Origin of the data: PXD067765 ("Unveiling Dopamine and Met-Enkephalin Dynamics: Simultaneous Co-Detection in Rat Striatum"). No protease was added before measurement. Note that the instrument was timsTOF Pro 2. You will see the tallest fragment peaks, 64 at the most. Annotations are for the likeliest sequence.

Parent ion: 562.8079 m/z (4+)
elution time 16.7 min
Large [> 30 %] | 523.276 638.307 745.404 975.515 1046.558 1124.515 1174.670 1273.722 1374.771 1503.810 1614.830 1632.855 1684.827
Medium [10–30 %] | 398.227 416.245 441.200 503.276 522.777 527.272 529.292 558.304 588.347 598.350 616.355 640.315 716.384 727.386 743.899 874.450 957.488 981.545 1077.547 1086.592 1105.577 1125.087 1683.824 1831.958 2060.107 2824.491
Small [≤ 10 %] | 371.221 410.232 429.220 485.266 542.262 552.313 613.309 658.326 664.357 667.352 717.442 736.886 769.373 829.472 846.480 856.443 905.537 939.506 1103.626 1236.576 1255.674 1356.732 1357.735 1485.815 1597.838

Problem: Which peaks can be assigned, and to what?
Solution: 717.44 [y6+], 846.48 [y7+], 1103.63 [y9+], 552.31 [y9++], 1174.67 [y10+], 1374.77 [y12+], 1503.81 [y13+], 1632.86 [y14+], 2060.11 [y18+], 716.38 [y19+++], 416.25 [b4+], 503.28 [b5+], 616.36 [b6+], 745.40 [b7+], 874.45 [b8+], 975.52 [b9+], 1273.72 [b12+], 829.47 [y7-NH3+], 1086.59 [y9-NH3+], 1356.73 [y12-H2O+], 1357.74 [y12-NH3+], 1485.82 [y13-H2O+], 743.90 [y13-NH3++], 1614.83 [y14-H2O+], 398.23 [b4-H2O+], 485.27 [b5-H2O+], 598.35 [b6-H2O+], 727.39 [b7-H2O+], 856.44 [b8-H2O+], 429.22 [b8-NH3++], 957.49 [b9-H2O+], 1255.67 [b12-H2O+], 558.30 [precursor-H2O++++]

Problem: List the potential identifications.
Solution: TSKVSIEETVAKEEESLKLK
Estimated confidence: 99%